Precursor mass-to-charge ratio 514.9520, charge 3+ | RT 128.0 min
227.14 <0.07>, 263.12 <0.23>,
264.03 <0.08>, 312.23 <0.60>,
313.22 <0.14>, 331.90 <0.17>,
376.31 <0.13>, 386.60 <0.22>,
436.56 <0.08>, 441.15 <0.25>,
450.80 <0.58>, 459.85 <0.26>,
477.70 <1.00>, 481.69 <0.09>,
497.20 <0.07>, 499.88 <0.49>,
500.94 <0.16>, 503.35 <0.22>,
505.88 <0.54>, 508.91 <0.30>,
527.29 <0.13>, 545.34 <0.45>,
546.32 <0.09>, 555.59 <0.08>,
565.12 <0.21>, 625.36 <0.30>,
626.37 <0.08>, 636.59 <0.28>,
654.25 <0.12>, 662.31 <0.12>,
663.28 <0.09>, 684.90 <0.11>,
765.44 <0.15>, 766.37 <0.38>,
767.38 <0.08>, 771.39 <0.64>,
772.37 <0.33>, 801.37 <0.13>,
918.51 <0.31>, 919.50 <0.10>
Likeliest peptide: [+229.1629]-TLTPEFLAEHR
Probability: 99%
Not ruled out: none close
Precursor mass error: -4.1 ppm | Backbone bonds with an ion: 6 of 10 | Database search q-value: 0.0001 | From protein: Choline-phosphate cytidylyltransferase A (Pcyt1a, P19836) | Observed mass: 1541.834 Da | Stretches of unproven order: T1-T3, P4-E5, L7-A8
Assigned peaks: 312.23: y2, 386.60: y6²⁺ or b5²⁺, 441.15: y3, 450.80: b6-H2O²⁺, 459.85: b6²⁺, 499.88: y8²⁺, 508.91: prec-H2O³⁺, 527.29: b3-H2O, 545.34: b3, 546.32: b3 iso1, 625.36: y5, 626.37: y5 iso1, 684.90: b10²⁺, 771.39: b5, 918.51: b6, 919.50: b6 iso1

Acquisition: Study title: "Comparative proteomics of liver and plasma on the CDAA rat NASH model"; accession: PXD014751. Taxon: Rattus norvegicus. The sample: strain: Han Wistar (RjHan:WI); time: 12 weeks on diet; diet: CDAA and CSAA animals mixed in one TMT plex. Proteins were proteolysed with trypsin. Spectra from Orbitrap Fusion Lumos, fragmentation method CID. The fragment scans are low resolution (about ±0.5 m/z).